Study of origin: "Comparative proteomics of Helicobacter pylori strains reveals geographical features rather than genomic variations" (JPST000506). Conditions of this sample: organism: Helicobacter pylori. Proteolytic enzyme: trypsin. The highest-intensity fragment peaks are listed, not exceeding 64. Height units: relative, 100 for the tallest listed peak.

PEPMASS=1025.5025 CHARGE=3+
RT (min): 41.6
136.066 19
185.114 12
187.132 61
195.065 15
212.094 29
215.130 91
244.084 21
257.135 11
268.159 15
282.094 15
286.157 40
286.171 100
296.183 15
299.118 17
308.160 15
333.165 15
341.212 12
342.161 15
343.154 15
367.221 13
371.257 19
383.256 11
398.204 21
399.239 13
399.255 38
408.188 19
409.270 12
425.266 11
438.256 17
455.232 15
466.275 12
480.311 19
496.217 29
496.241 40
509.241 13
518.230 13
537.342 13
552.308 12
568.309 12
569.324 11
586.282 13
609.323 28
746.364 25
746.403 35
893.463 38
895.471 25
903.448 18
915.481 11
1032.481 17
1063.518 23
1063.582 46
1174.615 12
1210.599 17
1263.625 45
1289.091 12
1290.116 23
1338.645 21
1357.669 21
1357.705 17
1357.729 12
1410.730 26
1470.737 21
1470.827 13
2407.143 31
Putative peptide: TIALVGLGDQDTYSETFAEGIFHIYE[Carbamidomethyl]K
Assignment confidence: 30%
Also possible: TIALVGLGDQDTYSETFAEGIFHIYEK[Carbamidomethyl], 5%; anything else, 65%
The site of the modification is ambiguous.
Precursor neutral mass: 3073.486 Da
Fragment ions (top candidate): 286.17 = b3; 399.26 = b4; 480.31 = b5-H2O; 496.24 = y3; 537.34 = b6-H2O; 609.32 = y4; 893.46 = y6; 1263.63 = y10; 1289.09 = y22++; 1290.12 = b24++; 1338.65 = y23++; 1410.73 = y11